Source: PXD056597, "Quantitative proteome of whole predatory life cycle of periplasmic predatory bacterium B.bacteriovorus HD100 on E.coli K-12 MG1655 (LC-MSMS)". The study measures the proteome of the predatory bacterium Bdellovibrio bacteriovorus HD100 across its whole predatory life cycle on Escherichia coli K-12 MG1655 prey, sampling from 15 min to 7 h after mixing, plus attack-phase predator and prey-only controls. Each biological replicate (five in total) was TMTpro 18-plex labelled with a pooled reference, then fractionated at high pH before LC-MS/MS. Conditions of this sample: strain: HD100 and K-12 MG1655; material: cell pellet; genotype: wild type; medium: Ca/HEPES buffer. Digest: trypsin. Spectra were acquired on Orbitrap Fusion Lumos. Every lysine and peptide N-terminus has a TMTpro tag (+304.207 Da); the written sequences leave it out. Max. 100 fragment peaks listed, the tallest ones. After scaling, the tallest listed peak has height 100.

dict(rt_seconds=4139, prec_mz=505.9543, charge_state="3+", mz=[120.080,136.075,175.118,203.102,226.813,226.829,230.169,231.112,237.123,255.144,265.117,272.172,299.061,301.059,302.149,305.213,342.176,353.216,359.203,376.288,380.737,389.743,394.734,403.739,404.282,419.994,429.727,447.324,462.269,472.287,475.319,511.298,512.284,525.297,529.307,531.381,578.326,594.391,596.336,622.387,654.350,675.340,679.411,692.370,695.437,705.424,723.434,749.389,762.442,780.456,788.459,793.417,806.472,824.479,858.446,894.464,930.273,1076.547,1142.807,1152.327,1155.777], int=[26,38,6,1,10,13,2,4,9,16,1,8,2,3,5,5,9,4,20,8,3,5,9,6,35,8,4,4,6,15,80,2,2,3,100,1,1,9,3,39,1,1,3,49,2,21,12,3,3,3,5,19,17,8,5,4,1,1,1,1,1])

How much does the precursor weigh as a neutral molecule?
Neutral mass: 1514.841 Da; formula: (m/z − 1.00728) × 3.

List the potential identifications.
  VAFTTYGISPR, 99%

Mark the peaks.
[(120.080, "imm(F)"), (136.075, "imm(Y)"), (175.118, "y1+"), (203.102, "int TT"), (237.123, "int TY-CO"), (255.144, "y2-NH3+"), (265.117, "int TY"), (272.172, "y2+"), (305.213, "cleaved tag"), (342.176, "y3-NH3+"), (359.203, "y3+"), (376.288, "a1+"), (404.282, "b1+"), (447.324, "a2+"), (472.287, "y4+"), (475.319, "b2+"), (511.298, "y5-H2O+"), (512.284, "y5-NH3+"), (529.307, "y5+"), (594.391, "a3+"), (622.387, "b3+"), (675.340, "y6-NH3+"), (692.370, "y6+"), (695.437, "a4+"), (705.424, "b4-H2O+"), (723.434, "b4+"), (793.417, "y7+"), (806.472, "b5-H2O+"), (824.479, "b5+"), (894.464, "y8+")]